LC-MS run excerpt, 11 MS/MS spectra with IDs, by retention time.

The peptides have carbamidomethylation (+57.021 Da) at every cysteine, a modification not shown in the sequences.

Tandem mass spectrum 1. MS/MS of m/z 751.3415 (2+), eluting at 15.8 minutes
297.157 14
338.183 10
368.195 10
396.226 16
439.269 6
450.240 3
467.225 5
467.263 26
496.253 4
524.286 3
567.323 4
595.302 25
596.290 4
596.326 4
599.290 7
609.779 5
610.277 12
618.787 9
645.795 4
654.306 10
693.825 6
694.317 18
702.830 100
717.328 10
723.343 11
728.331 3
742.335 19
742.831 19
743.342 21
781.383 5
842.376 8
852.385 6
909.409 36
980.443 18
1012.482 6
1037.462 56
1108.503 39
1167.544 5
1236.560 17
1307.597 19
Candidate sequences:
1. QETMGLNEGETHR (90%)
Chemical formula: C59H96N20O24S; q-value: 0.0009
Assigned peaks: 599.290 = y5, 728.331 = y6, 842.376 = y7, 1012.482 = y9, 742.335 = precursor-H2O^2+, 742.831 = precursor-NH3^2+

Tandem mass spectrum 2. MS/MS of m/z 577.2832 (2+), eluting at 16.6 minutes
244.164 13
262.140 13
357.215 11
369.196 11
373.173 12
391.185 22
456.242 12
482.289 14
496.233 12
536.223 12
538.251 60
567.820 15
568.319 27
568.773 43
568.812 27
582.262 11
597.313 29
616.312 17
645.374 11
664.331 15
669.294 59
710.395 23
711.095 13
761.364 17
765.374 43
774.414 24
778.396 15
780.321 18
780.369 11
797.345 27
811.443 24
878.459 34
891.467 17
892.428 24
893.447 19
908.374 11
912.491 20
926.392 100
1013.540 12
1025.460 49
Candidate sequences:
1. KVEQMFEDK (99%)
Chemical formula: C50H80N12O17S; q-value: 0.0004
Assigned peaks: 262.140 = y2, 391.185 = y3, 538.251 = y4, 669.294 = y5, 797.345 = y6, 926.392 = y7, 1025.460 = y8, 357.215 = b3, 616.312 = b5, 892.428 = b7, 373.173 = y3-H2O, 780.321 = y6-NH3, 908.374 = y7-H2O, 568.773 = precursor-NH3^2+

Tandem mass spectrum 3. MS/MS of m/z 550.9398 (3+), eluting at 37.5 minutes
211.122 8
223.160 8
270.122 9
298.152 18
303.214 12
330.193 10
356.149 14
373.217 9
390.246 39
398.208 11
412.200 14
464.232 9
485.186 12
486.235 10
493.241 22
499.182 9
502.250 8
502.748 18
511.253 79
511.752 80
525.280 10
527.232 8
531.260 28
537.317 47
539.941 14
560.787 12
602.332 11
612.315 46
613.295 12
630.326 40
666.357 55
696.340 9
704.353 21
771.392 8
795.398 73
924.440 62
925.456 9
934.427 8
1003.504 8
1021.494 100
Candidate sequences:
1. DKWSIPEEEFSKR (99%)
Chemical formula: C74H111N19O24; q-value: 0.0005
Assigned peaks: 303.214 = y2, 390.246 = y3, 537.317 = y4, 666.357 = y5, 795.398 = y6, 398.208 = y6^2+, 924.440 = y7, 1021.494 = y8, 511.253 = y8^2+, 704.353 = y11^2+, 630.326 = b5, 493.241 = b8^2+, 373.217 = y3-NH3, 1003.504 = y8-H2O, 502.250 = y8-H2O^2+, 502.748 = y8-NH3^2+, 412.200 = b3-H2O, 612.315 = b5-H2O, 613.295 = b5-NH3, 602.332 = a5, 485.186 = int PEEE, 511.752 = y8^2+ isotope

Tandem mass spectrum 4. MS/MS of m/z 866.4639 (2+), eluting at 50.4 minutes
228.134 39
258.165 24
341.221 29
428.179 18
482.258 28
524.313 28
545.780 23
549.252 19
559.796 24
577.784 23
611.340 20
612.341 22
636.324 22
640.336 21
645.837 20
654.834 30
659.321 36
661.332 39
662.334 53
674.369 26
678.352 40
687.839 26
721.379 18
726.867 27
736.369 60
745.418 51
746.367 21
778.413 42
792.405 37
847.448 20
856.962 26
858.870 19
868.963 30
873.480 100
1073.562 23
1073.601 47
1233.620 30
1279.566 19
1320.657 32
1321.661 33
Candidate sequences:
1. INIASCSLGAAQASIQK (90%)
Chemical formula: C72H126N22O25S; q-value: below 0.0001
Assigned peaks: 745.418 = y7, 873.480 = y9, 1073.601 = y11, 1233.620 = y12, 1320.657 = y13, 228.134 = b2, 341.221 = b3, 659.321 = b6, 687.839 = y14-NH3^2+, 482.258 = b5-NH3, 1321.661 = y13 isotope

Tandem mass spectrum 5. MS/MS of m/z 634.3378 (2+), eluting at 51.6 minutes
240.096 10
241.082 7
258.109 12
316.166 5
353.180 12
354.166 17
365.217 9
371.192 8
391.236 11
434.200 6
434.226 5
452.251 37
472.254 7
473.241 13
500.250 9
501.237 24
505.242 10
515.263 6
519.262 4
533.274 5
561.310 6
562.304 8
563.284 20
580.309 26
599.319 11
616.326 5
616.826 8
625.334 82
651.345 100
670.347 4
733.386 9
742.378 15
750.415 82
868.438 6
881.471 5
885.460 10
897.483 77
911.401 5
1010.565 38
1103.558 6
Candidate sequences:
1. QELFVAQSFAK (99%)
Chemical formula: C59H90N14O17; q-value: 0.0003
Assigned peaks: 365.217 = y3, 452.251 = y4, 580.309 = y5, 651.345 = y6, 750.415 = y7, 897.483 = y8, 1010.565 = y9, 258.109 = b2, 371.192 = b3, 562.304 = y5-H2O, 563.284 = y5-NH3, 733.386 = y7-NH3, 240.096 = b2-H2O, 241.082 = b2-NH3, 353.180 = b3-H2O, 354.166 = b3-NH3, 500.250 = b4-H2O, 501.237 = b4-NH3, 599.319 = b5-H2O, 1103.558 = b10-H2O, 625.334 = precursor-H2O^2+, 434.200 = int AQSF

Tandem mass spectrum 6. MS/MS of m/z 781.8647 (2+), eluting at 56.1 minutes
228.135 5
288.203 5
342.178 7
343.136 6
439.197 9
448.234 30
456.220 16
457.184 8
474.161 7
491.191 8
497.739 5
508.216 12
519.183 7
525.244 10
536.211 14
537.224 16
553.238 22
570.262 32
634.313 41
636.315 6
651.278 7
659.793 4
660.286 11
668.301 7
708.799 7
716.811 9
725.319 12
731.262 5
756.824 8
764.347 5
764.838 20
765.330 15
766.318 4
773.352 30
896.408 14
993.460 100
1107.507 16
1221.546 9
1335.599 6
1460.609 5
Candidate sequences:
1. INNNNPDFWCLR (99%)
Chemical formula: C68H99N21O20S; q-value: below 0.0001
Assigned peaks: 288.203 = y2, 448.234 = y3, 634.313 = y4, 896.408 = y6, 993.460 = y7, 1107.507 = y8, 1221.546 = y9, 1335.599 = y10, 668.301 = y10^2+, 725.319 = y11^2+, 228.135 = b2, 342.178 = b3, 456.220 = b4, 570.262 = b5, 716.811 = y11-NH3^2+, 439.197 = b4-NH3, 553.238 = b5-NH3, 773.352 = precursor-NH3^2+, 343.136 = int NNN

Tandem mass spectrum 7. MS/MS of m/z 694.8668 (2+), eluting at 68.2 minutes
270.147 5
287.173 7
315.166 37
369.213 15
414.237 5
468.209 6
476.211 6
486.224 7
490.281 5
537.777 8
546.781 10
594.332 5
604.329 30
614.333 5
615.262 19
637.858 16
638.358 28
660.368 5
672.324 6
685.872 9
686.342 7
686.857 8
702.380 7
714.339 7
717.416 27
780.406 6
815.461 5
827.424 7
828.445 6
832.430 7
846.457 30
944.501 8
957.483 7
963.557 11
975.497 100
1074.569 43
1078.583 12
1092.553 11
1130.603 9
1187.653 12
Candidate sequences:
1. SNLIEDLNEITK (99%)
Chemical formula: C59H101N15O23; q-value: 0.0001
Assigned peaks: 490.281 = y4, 604.329 = y5, 717.416 = y6, 832.430 = y7, 1074.569 = y9, 537.777 = y9^2+, 1187.653 = y10, 594.332 = y10^2+, 315.166 = b3, 672.324 = b6, 287.173 = a3, 685.872 = precursor-H2O^2+, 686.342 = precursor-NH3^2+

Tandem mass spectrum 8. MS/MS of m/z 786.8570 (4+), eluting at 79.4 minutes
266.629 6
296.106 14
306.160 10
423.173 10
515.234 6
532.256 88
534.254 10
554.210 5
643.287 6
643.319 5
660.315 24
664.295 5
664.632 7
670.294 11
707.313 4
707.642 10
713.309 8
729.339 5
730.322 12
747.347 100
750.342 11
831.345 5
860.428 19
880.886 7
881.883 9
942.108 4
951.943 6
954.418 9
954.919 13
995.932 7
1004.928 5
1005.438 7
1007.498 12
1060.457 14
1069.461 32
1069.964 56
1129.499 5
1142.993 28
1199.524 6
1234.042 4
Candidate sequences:
1. CYVMTIHDLGCSHSIFTEFVSQPEMR (90%)
Chemical formula: C136H206N36O42S4; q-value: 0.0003
Assigned peaks: 306.160 = y2, 532.256 = y4, 266.629 = y4^2+, 660.315 = y5, 747.347 = y6, 423.173 = b3, 554.210 = b4, 831.345 = b14^2+, 1199.524 = b20^2+, 515.234 = y4-NH3, 643.287 = y5-NH3, 729.339 = y6-H2O, 730.322 = y6-NH3, 750.342 = b6-H2O, 1234.042 = b21-H2O^2+, 296.106 = a2

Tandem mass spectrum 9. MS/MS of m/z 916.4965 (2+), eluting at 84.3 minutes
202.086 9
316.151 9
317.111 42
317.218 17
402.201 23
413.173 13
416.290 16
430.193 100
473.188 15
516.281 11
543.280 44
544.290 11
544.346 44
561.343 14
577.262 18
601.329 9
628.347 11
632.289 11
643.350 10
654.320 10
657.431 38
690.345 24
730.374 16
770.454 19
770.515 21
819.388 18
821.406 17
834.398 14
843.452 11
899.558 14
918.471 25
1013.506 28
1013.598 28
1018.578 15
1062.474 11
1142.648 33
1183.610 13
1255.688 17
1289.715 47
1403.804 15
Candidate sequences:
1. NSDIIFENELIQVGIK (99%)
Chemical formula: C82H134N20O27; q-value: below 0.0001
Assigned peaks: 317.218 = y3, 416.290 = y4, 544.346 = y5, 657.431 = y6, 770.515 = y7, 899.558 = y8, 1013.598 = y9, 1142.648 = y10, 1289.715 = y11, 317.111 = b3, 430.193 = b4, 543.280 = b5, 690.345 = b6, 819.388 = b7, 1062.474 = b9, 413.173 = b4-NH3, 402.201 = a4, 316.151 = int SDI

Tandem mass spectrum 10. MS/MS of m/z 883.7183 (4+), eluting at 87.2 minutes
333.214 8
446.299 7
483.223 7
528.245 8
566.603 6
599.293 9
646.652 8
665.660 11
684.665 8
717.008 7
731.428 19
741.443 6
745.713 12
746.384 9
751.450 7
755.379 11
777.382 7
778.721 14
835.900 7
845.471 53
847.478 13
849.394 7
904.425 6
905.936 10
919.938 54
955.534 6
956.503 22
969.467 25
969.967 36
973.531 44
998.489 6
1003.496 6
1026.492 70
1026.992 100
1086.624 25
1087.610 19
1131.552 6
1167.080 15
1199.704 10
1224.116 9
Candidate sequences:
1. FSGASHGFIVGHICPEAAVGGPIALIQNGDIISVK (90%)
Chemical formula: C159H251N43O46S; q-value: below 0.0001; Protein: dihydroxy-acid dehydratase (IlvD, A0A4Y5R903)
Assigned peaks: 333.214 = y3, 446.299 = y4, 731.428 = y7, 845.471 = y8, 973.531 = y9, 1086.624 = y10, 1199.704 = y11, 904.425 = b9, 1003.496 = b10, 599.293 = b12^2+, 919.938 = b18^2+, 969.467 = b19^2+, 646.652 = b19^3+, 665.660 = b20^3+, 1026.492 = b21^2+, 684.665 = b21^3+, 717.008 = b22^3+, 1131.552 = b23^2+, 1167.080 = b24^2+, 955.534 = y9-H2O, 956.503 = y9-NH3, 969.967 = b19^2+ isotope, 1026.992 = b21^2+ isotope

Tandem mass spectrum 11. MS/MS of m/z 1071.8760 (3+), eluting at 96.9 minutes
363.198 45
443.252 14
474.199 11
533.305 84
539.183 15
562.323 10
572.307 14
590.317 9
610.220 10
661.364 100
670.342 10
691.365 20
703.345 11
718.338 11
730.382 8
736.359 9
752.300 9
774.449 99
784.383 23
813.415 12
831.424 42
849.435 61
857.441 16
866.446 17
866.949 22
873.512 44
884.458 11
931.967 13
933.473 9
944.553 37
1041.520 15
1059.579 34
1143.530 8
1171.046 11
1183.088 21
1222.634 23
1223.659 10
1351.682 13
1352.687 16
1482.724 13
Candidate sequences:
1. IELSFTGTPDSTVGLNVMEYDAVIQGLSTR (99%)
Chemical formula: C140H225N35O49S; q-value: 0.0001
Assigned peaks: 363.198 = y3, 533.305 = y5, 661.364 = y6, 774.449 = y7, 873.512 = y8, 944.553 = y9, 1059.579 = y10, 1222.634 = y11, 1351.682 = y12, 1482.724 = y13, 933.473 = y17^2+, 1183.088 = y22^2+, 443.252 = b4, 590.317 = b5, 691.365 = b6, 849.435 = b8, 572.307 = b5-H2O, 730.382 = b7-H2O, 831.424 = b8-H2O, 562.323 = a5, 474.199 = int NVME, 539.183 = int MEYD, 1352.687 = y12 isotope

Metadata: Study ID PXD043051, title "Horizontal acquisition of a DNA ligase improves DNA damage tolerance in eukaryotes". Sampled organism(s): Adineta vaga. Sample conditions: material: whole animal soluble protein extract. The digest was prepared with trypsin. Mass spectrometer: timsTOF Pro.